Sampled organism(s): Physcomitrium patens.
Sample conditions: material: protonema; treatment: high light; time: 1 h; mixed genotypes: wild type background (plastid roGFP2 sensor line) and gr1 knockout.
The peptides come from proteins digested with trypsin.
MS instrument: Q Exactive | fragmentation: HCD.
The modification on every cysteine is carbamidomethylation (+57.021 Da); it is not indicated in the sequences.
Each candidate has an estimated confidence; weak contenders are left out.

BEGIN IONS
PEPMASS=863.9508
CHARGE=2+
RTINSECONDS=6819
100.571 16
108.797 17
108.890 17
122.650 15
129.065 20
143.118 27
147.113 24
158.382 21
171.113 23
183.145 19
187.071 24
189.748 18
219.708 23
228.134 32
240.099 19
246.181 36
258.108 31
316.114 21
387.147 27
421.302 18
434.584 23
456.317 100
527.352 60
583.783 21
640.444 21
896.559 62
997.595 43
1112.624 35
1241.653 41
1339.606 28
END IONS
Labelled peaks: internal-AG at 129.07, a2 at 143.12, y1 at 147.11, b2 at 171.11, internal-GE at 187.07, b3 at 228.13, internal-AGE-H2O at 240.10, y2 at 246.18, internal-AGE at 258.11, internal-GEE at 316.11, y4 at 456.32, y5 at 527.35, y6 at 640.44, y9 at 896.56, y10 at 997.60, y11 at 1112.62, y12 at 1241.65
Rank 1: VAGEEEDTGAQIAPIVK (confidence 0.99)
PTMs: none
Elemental formula: C74H123N19O28
Matched intensity: 70%
Cleavages seen: 11 of 16
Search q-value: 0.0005
From protein: RanBD1 domain-containing protein (LOC112280360, A0A2K1KUM8)
Residues: 30-46
Taxon: Physcomitrium patens
Neutral mass: 1725.887 Da